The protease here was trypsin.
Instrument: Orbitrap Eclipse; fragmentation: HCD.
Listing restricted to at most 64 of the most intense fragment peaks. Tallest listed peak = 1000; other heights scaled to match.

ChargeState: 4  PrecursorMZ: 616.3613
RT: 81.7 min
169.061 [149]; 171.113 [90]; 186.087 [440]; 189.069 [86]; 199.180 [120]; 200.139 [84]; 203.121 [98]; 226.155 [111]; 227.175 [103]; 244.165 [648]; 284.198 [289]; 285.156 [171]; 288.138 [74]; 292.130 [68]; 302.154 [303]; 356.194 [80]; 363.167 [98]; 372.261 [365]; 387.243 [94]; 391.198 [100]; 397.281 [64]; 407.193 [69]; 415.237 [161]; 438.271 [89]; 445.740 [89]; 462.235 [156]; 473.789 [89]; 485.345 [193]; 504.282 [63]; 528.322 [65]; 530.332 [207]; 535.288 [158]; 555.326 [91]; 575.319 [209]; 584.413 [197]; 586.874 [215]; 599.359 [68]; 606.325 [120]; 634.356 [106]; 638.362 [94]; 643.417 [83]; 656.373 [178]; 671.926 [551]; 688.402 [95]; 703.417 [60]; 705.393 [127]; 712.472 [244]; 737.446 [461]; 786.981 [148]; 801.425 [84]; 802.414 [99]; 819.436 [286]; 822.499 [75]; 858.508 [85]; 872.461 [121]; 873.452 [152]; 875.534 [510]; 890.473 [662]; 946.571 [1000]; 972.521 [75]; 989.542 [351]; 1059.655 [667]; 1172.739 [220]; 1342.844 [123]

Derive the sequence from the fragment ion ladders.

Charge 4+ and m/z 616.3613 put the neutral mass of the precursor at 2461.416 Da.

y-ion ladder, read starting at the C-terminus, from H2O plus a proton (19.018):
y2 244.165: +225.147 = maybe K + P; order not shown
y3 372.261: +128.096 = K
y4 485.345: +113.084 = L/I
y5 584.413: +99.068 = V
y6 712.472: +128.059 = Q
y7 875.534: +163.062 = Y
y8 946.571: +71.037 = A
y9 1059.655: +113.084 = L/I
y10 1172.739: +113.084 = L/I
y12 1342.844: +170.105 = maybe A + V, or G + L/I; order not shown
Subtracting the last y ion from MH+: 1119.58 = unidentified residues

b-ion series, N-terminus onward, starting at 1.007 (a proton):
b2 186.087: +185.080 = maybe A + N, or G + Q; order not shown
b3 285.156: +99.069 = V
b4 356.194: +71.038 = A
b6 555.326: +199.132 = maybe A + K; order not shown
b7 656.373: +101.047 = T
b8 819.436: +163.063 = Y
b9 890.473: +71.037 = A
b10 989.542: +99.069 = V

From b 989.542, y 1342.844 and the neutral mass: 131.04 = M

Together the steps give {185.080}VA{199.132}TYAVM{170.105}LLAYQVLK{225.147}, with each open stretch written as its mass. Leu and Ile weigh the same, so both are written L.

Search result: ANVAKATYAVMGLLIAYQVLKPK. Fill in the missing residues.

AN accounts for the 185.080 gap (calc. 185.080).
KA accounts for the 199.132 gap (calc. 199.132).
GL accounts for the 170.105 gap (calc. 170.106).
PK accounts for the 225.147 gap (calc. 225.148).
Calculated mass 2461.413 Da; observed 2461.416 Da.

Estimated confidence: 0.99
Fragment ions:
- 946.57: y8
- 1059.66: y9
- 890.47: b9
- 244.17: y2
- 671.93: y12++
- 875.53: y7
- 737.45: y13++
- 186.09: b2
- 372.26: y3
- 989.54: b10
- 302.15: internal-AVM
- 284.20: y5-NH3++
- 819.44: b8
- 712.47: y6
- 1172.74: y10
- 586.87: y10++
- 530.33: y9++
- 584.41: y5
- 485.35: y4
- 656.37: b7
- 285.16: b3
- 415.24: internal-MGLL
- 462.24: internal-AYQV
- 873.45: b9-NH3
- 169.06: b2-NH3
- 786.98: y14++
- 1342.84: y12
- 872.46: b9-H2O
- 199.18: internal-LL-CO
- 226.16: y2-H2O
- 227.18: internal-LL
- 391.20: internal-YQV
- 802.41: b8-NH3
- 363.17: internal-AYQ
- 638.36: b7-H2O
- 555.33: b6
- 171.11: internal-VA
- 445.74: b9++
- 473.79: y8++
- 438.27: y7++
- 189.07: internal-MG
- 858.51: y7-NH3
- 200.14: internal-AK
- 801.43: b8-H2O
- 643.42: y11++
- 356.19: b4
- 822.50: y15++
- 972.52: b10-NH3
- 288.14: internal-VMG
- 407.19: internal-ATYA
- 292.13: internal-YQ
- 397.28: internal-GLLI
- 504.28: internal-YQVL